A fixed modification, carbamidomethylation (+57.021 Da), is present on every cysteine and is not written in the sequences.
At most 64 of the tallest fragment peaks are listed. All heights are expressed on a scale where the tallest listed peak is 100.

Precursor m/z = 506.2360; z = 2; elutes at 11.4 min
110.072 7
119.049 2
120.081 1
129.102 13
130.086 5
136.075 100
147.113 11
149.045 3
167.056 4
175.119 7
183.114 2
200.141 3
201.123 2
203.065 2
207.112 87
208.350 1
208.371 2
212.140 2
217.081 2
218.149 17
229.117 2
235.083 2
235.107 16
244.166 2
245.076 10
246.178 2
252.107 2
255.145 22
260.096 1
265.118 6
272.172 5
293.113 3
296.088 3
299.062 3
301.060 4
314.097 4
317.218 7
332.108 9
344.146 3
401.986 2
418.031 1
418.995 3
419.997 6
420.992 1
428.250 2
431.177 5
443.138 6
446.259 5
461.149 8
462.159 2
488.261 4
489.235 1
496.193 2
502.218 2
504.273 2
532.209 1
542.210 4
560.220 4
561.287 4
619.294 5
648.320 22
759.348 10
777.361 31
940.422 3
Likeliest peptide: AYESDEVAK
Reliability: very high
Close rivals: none in contention
Modified residues: none; Formula: C43H66N10O18; Calculated mass: 1010.4557 Da; Matched intensity: 76%; Backbone bonds with an ion: 8 of 8; Precursor neutral mass: 1010.457 Da; Residues whose order the peaks leave open: none
Assignments: {"129.10": "y1-H2O", "130.09": "y1-NH3", "136.08": "Y immonium", "147.11": "y1", "200.14": "y2-H2O", "201.12": "y2-NH3", "203.07": "internal SD", "207.11": "a2", "217.08": "internal ES", "218.15": "y2", "229.12": "internal EV", "235.11": "b2", "245.08": "internal DE", "265.12": "internal YE-CO", "293.11": "internal YE", "314.10": "internal ESD-H2O", "317.22": "y3", "332.11": "internal ESD", "344.15": "internal DEV", "428.25": "y4-H2O", "431.18": "internal SDEV", "446.26": "y4", "461.15": "internal ESDE", "561.29": "y5", "648.32": "y6", "759.35": "y7-H2O", "777.36": "y7", "940.42": "y8"}

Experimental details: The protein sample was treated with trypsin for digestion. The instrument was Q Exactive, and the fragmentation method was HCD.